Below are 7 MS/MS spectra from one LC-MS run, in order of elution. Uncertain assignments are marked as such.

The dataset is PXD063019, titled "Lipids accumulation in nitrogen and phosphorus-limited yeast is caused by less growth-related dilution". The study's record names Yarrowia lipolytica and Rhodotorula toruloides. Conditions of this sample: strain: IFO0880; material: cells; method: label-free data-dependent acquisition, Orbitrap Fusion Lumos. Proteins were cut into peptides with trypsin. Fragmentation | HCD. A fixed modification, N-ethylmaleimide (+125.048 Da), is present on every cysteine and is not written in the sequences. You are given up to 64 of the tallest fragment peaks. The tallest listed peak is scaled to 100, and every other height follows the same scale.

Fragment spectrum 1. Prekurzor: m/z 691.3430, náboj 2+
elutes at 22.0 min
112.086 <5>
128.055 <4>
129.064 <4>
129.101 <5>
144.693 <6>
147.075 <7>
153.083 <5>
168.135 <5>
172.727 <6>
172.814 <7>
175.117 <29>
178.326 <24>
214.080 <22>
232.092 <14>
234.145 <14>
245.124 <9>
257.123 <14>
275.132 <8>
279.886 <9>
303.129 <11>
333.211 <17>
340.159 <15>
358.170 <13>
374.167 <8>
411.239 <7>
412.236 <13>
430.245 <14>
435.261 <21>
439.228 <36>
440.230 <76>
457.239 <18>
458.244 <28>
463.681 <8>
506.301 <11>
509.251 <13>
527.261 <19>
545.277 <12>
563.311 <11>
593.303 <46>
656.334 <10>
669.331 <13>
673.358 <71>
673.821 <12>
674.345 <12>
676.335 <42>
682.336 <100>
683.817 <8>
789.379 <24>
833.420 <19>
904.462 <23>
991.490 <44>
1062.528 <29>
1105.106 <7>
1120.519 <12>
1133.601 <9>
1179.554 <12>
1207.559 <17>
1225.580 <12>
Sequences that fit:
  SSGAASATRPSFSR [highly likely, 90%]
Calculated mass: 1380.6746 Da
Peak identities:
112.086 <5> = immonium R-NH3
128.055 <4> = ?
129.064 <4> = ?
129.101 <5> = ?
144.693 <6> = ?
147.075 <7> = a2+
153.083 <5> = ?
168.135 <5> = ?
172.727 <6> = ?
172.814 <7> = ?
175.117 <29> = y1+
178.326 <24> = ?
214.080 <22> = b3-H2O+
232.092 <14> = b3+
234.145 <14> = ?
245.124 <9> = y2-NH3+
257.123 <14> = ?
275.132 <8> = a4+
279.886 <9> = ?
303.129 <11> = b4+
333.211 <17> = ?
340.159 <15> = ?
358.170 <13> = ?
374.167 <8> = b5+
411.239 <7> = ?
412.236 <13> = ?
430.245 <14> = ?
435.261 <21> = ?
439.228 <36> = ?
440.230 <76> = ?
457.239 <18> = ?
458.244 <28> = ?
463.681 <8> = ?
506.301 <11> = ?
509.251 <13> = ?
527.261 <19> = ?
545.277 <12> = ?
563.311 <11> = ?
593.303 <46> = y5+
656.334 <10> = ?
669.331 <13> = ?
673.358 <71> = ?
673.821 <12> = ?
674.345 <12> = ?
676.335 <42> = ?
682.336 <100> = p-H2O++
683.817 <8> = ?
789.379 <24> = b9+
833.420 <19> = y7-NH3+
904.462 <23> = y8-NH3+
991.490 <44> = y9-NH3+
1062.528 <29> = y10-NH3+
1105.106 <7> = ?
1120.519 <12> = b12+
1133.601 <9> = ?
1179.554 <12> = ?
1207.559 <17> = b13+
1225.580 <12> = ?

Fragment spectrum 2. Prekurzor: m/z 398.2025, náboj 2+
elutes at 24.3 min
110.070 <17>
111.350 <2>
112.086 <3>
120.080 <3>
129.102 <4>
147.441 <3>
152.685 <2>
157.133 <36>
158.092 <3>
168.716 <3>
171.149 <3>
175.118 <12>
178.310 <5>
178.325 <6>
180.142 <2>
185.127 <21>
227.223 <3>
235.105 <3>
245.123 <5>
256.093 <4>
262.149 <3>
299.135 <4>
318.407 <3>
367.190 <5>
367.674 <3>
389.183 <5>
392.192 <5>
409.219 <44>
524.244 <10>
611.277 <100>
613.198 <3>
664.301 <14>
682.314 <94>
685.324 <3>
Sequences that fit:
  IASDFSR [almost certain, 99%]
Calculated mass: 794.3923 Da
Peak identities:
110.070 <17> = ?
111.350 <2> = ?
112.086 <3> = immonium R-NH3
120.080 <3> = immonium F
129.102 <4> = ?
147.441 <3> = ?
152.685 <2> = ?
157.133 <36> = a2+
158.092 <3> = y1-NH3+
168.716 <3> = ?
171.149 <3> = ?
175.118 <12> = y1+
178.310 <5> = ?
178.325 <6> = ?
180.142 <2> = ?
185.127 <21> = b2+
227.223 <3> = ?
235.105 <3> = internal-FS
245.123 <5> = y2-NH3+
256.093 <4> = ?
262.149 <3> = y2+
299.135 <4> = ?
318.407 <3> = ?
367.190 <5> = ?
367.674 <3> = ?
389.183 <5> = ?
392.192 <5> = y3-NH3+
409.219 <44> = y3+
524.244 <10> = y4+
611.277 <100> = y5+
613.198 <3> = ?
664.301 <14> = y6-H2O+
682.314 <94> = y6+
685.324 <3> = ?

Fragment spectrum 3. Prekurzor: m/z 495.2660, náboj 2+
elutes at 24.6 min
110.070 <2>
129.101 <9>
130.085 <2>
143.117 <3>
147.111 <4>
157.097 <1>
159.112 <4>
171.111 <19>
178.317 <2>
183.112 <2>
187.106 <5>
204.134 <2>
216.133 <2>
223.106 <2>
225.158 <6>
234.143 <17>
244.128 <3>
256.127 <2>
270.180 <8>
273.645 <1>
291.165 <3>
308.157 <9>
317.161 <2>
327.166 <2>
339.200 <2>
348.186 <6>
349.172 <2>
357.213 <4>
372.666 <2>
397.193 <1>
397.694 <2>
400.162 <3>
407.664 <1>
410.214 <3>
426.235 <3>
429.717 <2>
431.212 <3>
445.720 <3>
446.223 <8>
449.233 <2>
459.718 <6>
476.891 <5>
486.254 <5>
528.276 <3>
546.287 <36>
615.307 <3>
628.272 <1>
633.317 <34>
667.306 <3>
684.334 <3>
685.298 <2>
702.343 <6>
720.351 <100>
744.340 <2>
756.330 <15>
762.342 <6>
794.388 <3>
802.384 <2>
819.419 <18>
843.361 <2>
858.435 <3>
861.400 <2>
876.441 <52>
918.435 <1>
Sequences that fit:
  LGVSSPTGSGK [almost certain, 99%]
Calculated mass: 988.5189 Da
Peak identities:
110.070 <2> = ?
129.101 <9> = y1-H2O+
130.085 <2> = y1-NH3+
143.117 <3> = a2+
147.111 <4> = y1+
157.097 <1> = internal-GV
159.112 <4> = ?
171.111 <19> = b2+
178.317 <2> = ?
183.112 <2> = ?
187.106 <5> = y2-NH3+
204.134 <2> = y2+
216.133 <2> = ?
223.106 <2> = ?
225.158 <6> = ?
234.143 <17> = ?
244.128 <3> = internal-GVS
256.127 <2> = internal-PTG
270.180 <8> = b3+
273.645 <1> = y6++
291.165 <3> = y3+
308.157 <9> = y7-H2O++
317.161 <2> = y7++
327.166 <2> = ?
339.200 <2> = b4-H2O+
348.186 <6> = y4+
349.172 <2> = ?
357.213 <4> = b4+
372.666 <2> = ?
397.193 <1> = ?
397.694 <2> = ?
400.162 <3> = ?
407.664 <1> = ?
410.214 <3> = y9++
426.235 <3> = b5-H2O+
429.717 <2> = y10-H2O++
431.212 <3> = ?
445.720 <3> = ?
446.223 <8> = ?
449.233 <2> = y5+
459.718 <6> = ?
476.891 <5> = ?
486.254 <5> = p-H2O++
528.276 <3> = y6-H2O+
546.287 <36> = y6+
615.307 <3> = y7-H2O+
628.272 <1> = ?
633.317 <34> = y7+
667.306 <3> = ?
684.334 <3> = ?
685.298 <2> = ?
702.343 <6> = y8-H2O+
720.351 <100> = y8+
744.340 <2> = ?
756.330 <15> = ?
762.342 <6> = ?
794.388 <3> = ?
802.384 <2> = y9-NH3+
819.419 <18> = y9+
843.361 <2> = ?
858.435 <3> = y10-H2O+
861.400 <2> = ?
876.441 <52> = y10+
918.435 <1> = ?

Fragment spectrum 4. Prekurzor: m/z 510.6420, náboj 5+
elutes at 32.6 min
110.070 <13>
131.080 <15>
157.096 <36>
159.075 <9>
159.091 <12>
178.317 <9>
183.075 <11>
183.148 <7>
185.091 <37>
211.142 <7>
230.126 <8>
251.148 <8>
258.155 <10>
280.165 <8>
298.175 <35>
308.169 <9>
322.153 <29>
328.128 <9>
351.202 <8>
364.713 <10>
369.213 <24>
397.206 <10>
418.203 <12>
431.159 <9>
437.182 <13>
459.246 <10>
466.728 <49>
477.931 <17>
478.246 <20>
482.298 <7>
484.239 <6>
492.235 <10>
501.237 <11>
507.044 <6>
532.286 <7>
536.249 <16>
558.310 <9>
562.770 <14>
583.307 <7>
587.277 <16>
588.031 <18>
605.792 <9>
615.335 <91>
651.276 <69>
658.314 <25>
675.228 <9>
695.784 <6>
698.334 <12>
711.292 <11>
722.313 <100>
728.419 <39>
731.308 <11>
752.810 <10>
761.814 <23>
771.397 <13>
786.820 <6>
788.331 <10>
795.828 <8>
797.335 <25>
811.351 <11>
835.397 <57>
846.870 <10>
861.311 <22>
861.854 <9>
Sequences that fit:
  (+42.01)-SATAAHHSSSHSGSSSSNVIGVHFR [about even, 60%]
  none of these [about even, 40%]
Peak identities:
110.070 <13> = immonium H
131.080 <15> = ?
157.096 <36> = ?
159.075 <9> = ?
159.091 <12> = ?
178.317 <9> = ?
183.075 <11> = b2-H2O+
183.148 <7> = ?
185.091 <37> = ?
211.142 <7> = ?
230.126 <8> = y3++
251.148 <8> = ?
258.155 <10> = ?
280.165 <8> = ?
298.175 <35> = ?
308.169 <9> = y5++
322.153 <29> = ?
328.128 <9> = ?
351.202 <8> = ?
364.713 <10> = y6++
369.213 <24> = ?
397.206 <10> = ?
418.203 <12> = ?
431.159 <9> = ?
437.182 <13> = ?
459.246 <10> = y3+
466.728 <49> = ?
477.931 <17> = ?
478.246 <20> = ?
482.298 <7> = ?
484.239 <6> = ?
492.235 <10> = ?
501.237 <11> = ?
507.044 <6> = p-H2O^5
532.286 <7> = ?
536.249 <16> = ?
558.310 <9> = y4+
562.770 <14> = ?
583.307 <7> = ?
587.277 <16> = ?
588.031 <18> = ?
605.792 <9> = ?
615.335 <91> = y5+
651.276 <69> = ?
658.314 <25> = ?
675.228 <9> = ?
695.784 <6> = ?
698.334 <12> = ?
711.292 <11> = ?
722.313 <100> = ?
728.419 <39> = y6+
731.308 <11> = ?
752.810 <10> = ?
761.814 <23> = ?
771.397 <13> = ?
786.820 <6> = ?
788.331 <10> = ?
795.828 <8> = b17-H2O++
797.335 <25> = ?
811.351 <11> = ?
835.397 <57> = ?
846.870 <10> = ?
861.311 <22> = ?
861.854 <9> = b18++

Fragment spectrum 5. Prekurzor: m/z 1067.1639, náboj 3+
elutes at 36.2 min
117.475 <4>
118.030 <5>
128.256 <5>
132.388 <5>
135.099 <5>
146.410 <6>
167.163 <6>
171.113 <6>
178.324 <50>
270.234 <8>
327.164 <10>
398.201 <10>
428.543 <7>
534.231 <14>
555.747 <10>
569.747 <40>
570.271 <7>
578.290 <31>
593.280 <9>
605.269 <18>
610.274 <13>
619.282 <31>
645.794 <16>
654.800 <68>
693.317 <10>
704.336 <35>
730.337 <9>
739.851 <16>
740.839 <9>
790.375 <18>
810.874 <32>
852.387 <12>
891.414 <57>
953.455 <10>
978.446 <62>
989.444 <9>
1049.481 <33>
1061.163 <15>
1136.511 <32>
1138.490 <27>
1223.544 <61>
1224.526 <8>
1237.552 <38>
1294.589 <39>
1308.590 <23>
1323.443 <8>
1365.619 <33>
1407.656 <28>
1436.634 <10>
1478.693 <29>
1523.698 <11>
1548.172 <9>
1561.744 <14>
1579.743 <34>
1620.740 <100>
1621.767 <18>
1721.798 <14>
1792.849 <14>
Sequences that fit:
  AQGHQASQSDGAVAVATPSAAASSASPTDGSSATR [almost certain, 99%]
Calculated mass: 3198.4774 Da
Protein: K Homology domain-containing protein (FGENESH: predicted gene_6.283, A0A0K3CG51)
Protein positions: 51-85
Peak identities:
117.475 <4> = ?
118.030 <5> = ?
128.256 <5> = ?
132.388 <5> = ?
135.099 <5> = ?
146.410 <6> = ?
167.163 <6> = ?
171.113 <6> = internal-AV
178.324 <50> = ?
270.234 <8> = ?
327.164 <10> = internal-PSAA
398.201 <10> = internal-PSAAA
428.543 <7> = ?
534.231 <14> = b11++
555.747 <10> = ?
569.747 <40> = b12++
570.271 <7> = ?
578.290 <31> = y6+
593.280 <9> = b6+
605.269 <18> = ?
610.274 <13> = b13-H2O++
619.282 <31> = b13++
645.794 <16> = b14-H2O++
654.800 <68> = b14++
693.317 <10> = y7+
704.336 <35> = b15++
730.337 <9> = ?
739.851 <16> = b16++
740.839 <9> = ?
790.375 <18> = b17++
810.874 <32> = y18++
852.387 <12> = y19-H2O++
891.414 <57> = y9+
953.455 <10> = b21++
978.446 <62> = y10+
989.444 <9> = ?
1049.481 <33> = y11+
1061.163 <15> = p-H2O+++
1136.511 <32> = y12+
1138.490 <27> = b12+
1223.544 <61> = y13+
1224.526 <8> = ?
1237.552 <38> = b13+
1294.589 <39> = y14+
1308.590 <23> = b14+
1323.443 <8> = ?
1365.619 <33> = y15+
1407.656 <28> = b15+
1436.634 <10> = ?
1478.693 <29> = b16+
1523.698 <11> = y17+
1548.172 <9> = ?
1561.744 <14> = b17-H2O+
1579.743 <34> = b17+
1620.740 <100> = y18+
1621.767 <18> = ?
1721.798 <14> = y19+
1792.849 <14> = y20+

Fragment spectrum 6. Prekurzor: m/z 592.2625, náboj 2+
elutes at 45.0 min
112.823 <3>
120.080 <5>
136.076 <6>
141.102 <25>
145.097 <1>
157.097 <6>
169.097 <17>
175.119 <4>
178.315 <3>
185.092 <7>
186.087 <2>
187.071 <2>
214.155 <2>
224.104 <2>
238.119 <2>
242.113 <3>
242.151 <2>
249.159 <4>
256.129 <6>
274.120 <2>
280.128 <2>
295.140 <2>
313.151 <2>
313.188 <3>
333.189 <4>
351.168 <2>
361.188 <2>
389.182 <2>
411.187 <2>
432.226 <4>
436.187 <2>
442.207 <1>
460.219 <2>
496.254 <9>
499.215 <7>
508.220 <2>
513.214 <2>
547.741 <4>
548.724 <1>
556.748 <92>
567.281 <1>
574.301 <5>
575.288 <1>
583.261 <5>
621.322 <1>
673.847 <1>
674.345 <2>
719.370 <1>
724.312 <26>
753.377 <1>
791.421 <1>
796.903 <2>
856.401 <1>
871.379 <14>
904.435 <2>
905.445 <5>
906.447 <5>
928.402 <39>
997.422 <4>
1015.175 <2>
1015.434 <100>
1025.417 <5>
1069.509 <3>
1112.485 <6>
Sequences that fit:
  APSGFCYSAR [almost certain, 99%]
Calculated mass: 1182.5128 Da
Peak identities:
112.823 <3> = ?
120.080 <5> = immonium F
136.076 <6> = immonium Y
141.102 <25> = a2+
145.097 <1> = ?
157.097 <6> = internal-PS-CO
169.097 <17> = b2+
175.119 <4> = y1+
178.315 <3> = ?
185.092 <7> = internal-PS
186.087 <2> = ?
187.071 <2> = ?
214.155 <2> = ?
224.104 <2> = internal-PSG-H2O
238.119 <2> = b3-H2O+
242.113 <3> = internal-PSG
242.151 <2> = ?
249.159 <4> = ?
256.129 <6> = b3+
274.120 <2> = ?
280.128 <2> = ?
295.140 <2> = b4-H2O+
313.151 <2> = b4+
313.188 <3> = ?
333.189 <4> = y3+
351.168 <2> = ?
361.188 <2> = ?
389.182 <2> = internal-PSGF
411.187 <2> = ?
432.226 <4> = a5+
436.187 <2> = y6++
442.207 <1> = b5-H2O+
460.219 <2> = b5+
496.254 <9> = y4+
499.215 <7> = y8-H2O++
508.220 <2> = y8++
513.214 <2> = ?
547.741 <4> = y9-H2O++
548.724 <1> = ?
556.748 <92> = y9++
567.281 <1> = ?
574.301 <5> = ?
575.288 <1> = ?
583.261 <5> = p-H2O++
621.322 <1> = ?
673.847 <1> = ?
674.345 <2> = ?
719.370 <1> = ?
724.312 <26> = y5+
753.377 <1> = ?
791.421 <1> = ?
796.903 <2> = ?
856.401 <1> = ?
871.379 <14> = y6+
904.435 <2> = ?
905.445 <5> = ?
906.447 <5> = ?
928.402 <39> = y7+
997.422 <4> = y8-H2O+
1015.175 <2> = ?
1015.434 <100> = y8+
1025.417 <5> = ?
1069.509 <3> = ?
1112.485 <6> = y9+

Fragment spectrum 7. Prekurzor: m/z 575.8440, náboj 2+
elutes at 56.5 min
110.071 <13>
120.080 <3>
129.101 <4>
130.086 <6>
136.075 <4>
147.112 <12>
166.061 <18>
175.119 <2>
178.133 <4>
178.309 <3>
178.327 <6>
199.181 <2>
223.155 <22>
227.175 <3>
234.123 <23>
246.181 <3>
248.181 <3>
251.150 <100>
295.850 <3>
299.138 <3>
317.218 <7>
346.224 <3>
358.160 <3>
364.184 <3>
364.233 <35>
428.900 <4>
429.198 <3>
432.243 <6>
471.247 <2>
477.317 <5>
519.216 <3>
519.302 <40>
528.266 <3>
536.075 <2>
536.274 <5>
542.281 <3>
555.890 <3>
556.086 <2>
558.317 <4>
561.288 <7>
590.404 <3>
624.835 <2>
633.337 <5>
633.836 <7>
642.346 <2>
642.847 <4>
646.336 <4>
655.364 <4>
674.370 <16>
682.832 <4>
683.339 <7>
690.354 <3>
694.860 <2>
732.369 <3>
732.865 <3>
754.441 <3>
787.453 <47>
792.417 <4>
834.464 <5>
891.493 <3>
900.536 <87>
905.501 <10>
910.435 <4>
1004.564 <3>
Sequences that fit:
  LHIILEDAVK [almost certain, 99%]
Calculated mass: 1149.6758 Da
Peak identities:
110.071 <13> = immonium H
120.080 <3> = ?
129.101 <4> = y1-H2O+
130.086 <6> = y1-NH3+
136.075 <4> = ?
147.112 <12> = y1+
166.061 <18> = ?
175.119 <2> = ?
178.133 <4> = ?
178.309 <3> = ?
178.327 <6> = ?
199.181 <2> = internal-II-CO
223.155 <22> = a2+
227.175 <3> = internal-II
234.123 <23> = ?
246.181 <3> = y2+
248.181 <3> = ?
251.150 <100> = b2+
295.850 <3> = ?
299.138 <3> = ?
317.218 <7> = y3+
346.224 <3> = b3-H2O+
358.160 <3> = internal-LED
364.184 <3> = ?
364.233 <35> = b3+
428.900 <4> = ?
429.198 <3> = internal-LEDA
432.243 <6> = y4+
471.247 <2> = internal-ILED
477.317 <5> = b4+
519.216 <3> = ?
519.302 <40> = y9++
528.266 <3> = ?
536.075 <2> = ?
536.274 <5> = ?
542.281 <3> = ?
555.890 <3> = ?
556.086 <2> = ?
558.317 <4> = ?
561.288 <7> = y5+
590.404 <3> = b5+
624.835 <2> = ?
633.337 <5> = ?
633.836 <7> = ?
642.346 <2> = ?
642.847 <4> = ?
646.336 <4> = ?
655.364 <4> = ?
674.370 <16> = y6+
682.832 <4> = ?
683.339 <7> = ?
690.354 <3> = ?
694.860 <2> = ?
732.369 <3> = ?
732.865 <3> = ?
754.441 <3> = ?
787.453 <47> = y7+
792.417 <4> = ?
834.464 <5> = b7+
891.493 <3> = ?
900.536 <87> = y8+
905.501 <10> = b8+
910.435 <4> = ?
1004.564 <3> = ?